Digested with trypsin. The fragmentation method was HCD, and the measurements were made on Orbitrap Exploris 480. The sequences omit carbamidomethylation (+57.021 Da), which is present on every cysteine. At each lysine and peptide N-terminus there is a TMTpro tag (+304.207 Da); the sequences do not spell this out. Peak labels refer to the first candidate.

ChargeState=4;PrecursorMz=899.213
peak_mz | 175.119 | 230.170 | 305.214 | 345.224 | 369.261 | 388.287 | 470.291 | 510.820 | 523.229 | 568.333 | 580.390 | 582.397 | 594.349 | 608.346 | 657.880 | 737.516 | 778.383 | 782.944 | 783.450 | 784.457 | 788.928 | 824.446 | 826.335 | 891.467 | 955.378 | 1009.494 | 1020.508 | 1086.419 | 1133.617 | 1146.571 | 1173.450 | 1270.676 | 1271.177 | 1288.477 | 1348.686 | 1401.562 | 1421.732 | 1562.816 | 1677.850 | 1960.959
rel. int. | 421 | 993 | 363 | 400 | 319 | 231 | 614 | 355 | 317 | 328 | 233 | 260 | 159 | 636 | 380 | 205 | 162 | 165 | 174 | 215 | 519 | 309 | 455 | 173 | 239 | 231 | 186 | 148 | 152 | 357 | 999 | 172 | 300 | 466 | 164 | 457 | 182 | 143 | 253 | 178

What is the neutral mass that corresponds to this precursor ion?
The value is 3592.823 Da, the product of (m/z − 1.00728) and 4.

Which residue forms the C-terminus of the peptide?
Arginine (R)

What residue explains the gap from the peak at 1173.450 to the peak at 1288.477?
Observed 115.027, residue mass 115.027, matched to aspartate (D).

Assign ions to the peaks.
175.119: y_1 +R
523.229: y_4 +TSC
826.335: y_7 +SSE
955.378: y_8 +E
1086.419: y_9 +M
1173.450: y_10 +S
1288.477: y_11 +D
1401.562: y_12 +L
1009.494: y_15(2+) +ALK
737.516: b_1 +K
369.261: b_1(2+)
470.291: b_3(2+) +SD
608.346: b_5(2+) +FE
657.880: b_6(2+) +V
788.928: b_8(2+) +FD
824.446: b_9(2+) +A
305.214: intact tag

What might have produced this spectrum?
KSDFEVFDALKLDSMESSETSCR
Confidence in the match: confident

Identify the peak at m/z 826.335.
m/z 826.335 is assigned as y_7, that is, the last 7 residues (SSETSCR), charge 1+.

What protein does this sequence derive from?
5'-AMP-activated protein kinase subunit beta-2 (PRKAB2, O43741), residues 157 to 179.

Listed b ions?
b1, b3, b5, b6, b8 and b9.

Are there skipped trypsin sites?
Total missed: 2 (after K1 and K11).